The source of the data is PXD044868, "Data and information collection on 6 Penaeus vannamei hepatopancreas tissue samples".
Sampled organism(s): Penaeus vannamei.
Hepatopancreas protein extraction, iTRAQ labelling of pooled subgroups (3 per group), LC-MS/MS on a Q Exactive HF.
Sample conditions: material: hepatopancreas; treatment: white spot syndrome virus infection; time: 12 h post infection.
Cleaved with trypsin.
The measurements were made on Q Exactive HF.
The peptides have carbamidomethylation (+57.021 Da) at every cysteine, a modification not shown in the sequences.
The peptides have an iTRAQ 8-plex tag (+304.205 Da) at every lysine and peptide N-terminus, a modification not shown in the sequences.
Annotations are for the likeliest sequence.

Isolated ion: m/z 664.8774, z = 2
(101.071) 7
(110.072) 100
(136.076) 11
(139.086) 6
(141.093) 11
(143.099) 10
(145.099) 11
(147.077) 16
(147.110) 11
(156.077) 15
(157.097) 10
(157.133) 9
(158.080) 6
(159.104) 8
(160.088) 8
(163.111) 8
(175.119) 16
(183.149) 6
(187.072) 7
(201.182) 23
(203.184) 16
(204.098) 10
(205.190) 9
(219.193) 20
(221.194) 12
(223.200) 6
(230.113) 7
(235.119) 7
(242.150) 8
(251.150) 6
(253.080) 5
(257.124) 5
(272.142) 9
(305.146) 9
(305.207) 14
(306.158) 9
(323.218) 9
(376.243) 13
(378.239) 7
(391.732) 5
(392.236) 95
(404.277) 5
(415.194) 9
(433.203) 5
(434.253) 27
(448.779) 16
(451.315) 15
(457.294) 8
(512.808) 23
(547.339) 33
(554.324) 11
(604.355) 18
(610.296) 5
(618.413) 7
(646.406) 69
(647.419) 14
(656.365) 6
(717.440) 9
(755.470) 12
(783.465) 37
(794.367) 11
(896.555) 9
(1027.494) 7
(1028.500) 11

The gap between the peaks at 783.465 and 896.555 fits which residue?
The gap equals 113.090 and corresponds to leucine or isoleucine (L/I), which has a residue mass of 113.084.

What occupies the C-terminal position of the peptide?
The residue is glutamine (Q).

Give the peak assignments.
110.072: imm. H, 392.236: b4^2, 646.406: b3, 783.465: b4, 547.339: b2, 434.253: b1, 512.808: b6^2, 147.077: y1, 448.779: b5^2, 755.470: a4, 554.324: b7-H2O^2, 204.098: y2, 415.194: y4-H2O, 305.146: y3, 896.555: b5, 242.150: internal-IQ, 101.071: imm. Q, 187.072: y2-NH3, 230.113: internal-QT, 618.413: a3, 251.150: internal-HI, 656.365: parent-NH3^2, 433.203: y4

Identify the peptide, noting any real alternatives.
EIVHIQTGQ (99%)

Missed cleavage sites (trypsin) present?
Missed sites: 0.

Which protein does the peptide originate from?
Tubulin beta chain (C7M84_018077, A0A423SID4), residues 3 to 11; number of other genes with the same peptide: 3.

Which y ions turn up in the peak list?
y1, y2, y3 and y4.

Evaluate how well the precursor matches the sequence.
The m/z should be 664.8774 in theory, so the error is 0.0 ppm.